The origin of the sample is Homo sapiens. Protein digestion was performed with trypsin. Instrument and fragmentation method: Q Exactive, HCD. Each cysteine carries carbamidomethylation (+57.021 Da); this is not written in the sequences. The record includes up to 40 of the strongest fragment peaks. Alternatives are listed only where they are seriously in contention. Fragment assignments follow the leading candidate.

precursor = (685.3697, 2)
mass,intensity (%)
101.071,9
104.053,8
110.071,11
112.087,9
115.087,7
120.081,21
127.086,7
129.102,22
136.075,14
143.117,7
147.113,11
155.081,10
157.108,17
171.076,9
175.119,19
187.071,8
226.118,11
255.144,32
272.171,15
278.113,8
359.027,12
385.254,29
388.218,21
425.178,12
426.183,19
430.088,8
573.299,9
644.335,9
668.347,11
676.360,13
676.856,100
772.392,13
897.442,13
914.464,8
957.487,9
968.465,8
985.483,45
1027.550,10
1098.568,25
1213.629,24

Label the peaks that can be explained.
y1+ +R: 175.119
y2+ +P: 272.171
y3+ +L: 385.254
y8+: 914.464
y9+ +L: 1027.550
y10+ +W: 1213.629
b8+: 985.483
b9+ +L: 1098.568
y1-H2O+: 157.108
y2-NH3+: 255.144
y8-NH3+: 897.442
b8-NH3+: 968.465
a8+: 957.487
p-H2O++: 676.360
p-NH3++: 676.856
imm(Q): 101.071
imm(R-NH3): 112.087

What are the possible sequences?
RWLQGSQELPR
P(correct): 99%

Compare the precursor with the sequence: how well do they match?
Calculation gives m/z 685.3704, hence an error of -1.0 ppm.

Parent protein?
Immunoglobulin alpha-2 heavy chain (P0DOX2), residues 365 to 375; number of other genes with the same peptide: 2.

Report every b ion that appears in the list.
b8 and b9.

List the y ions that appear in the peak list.
y1, y2, y3, y8, y9 and y10.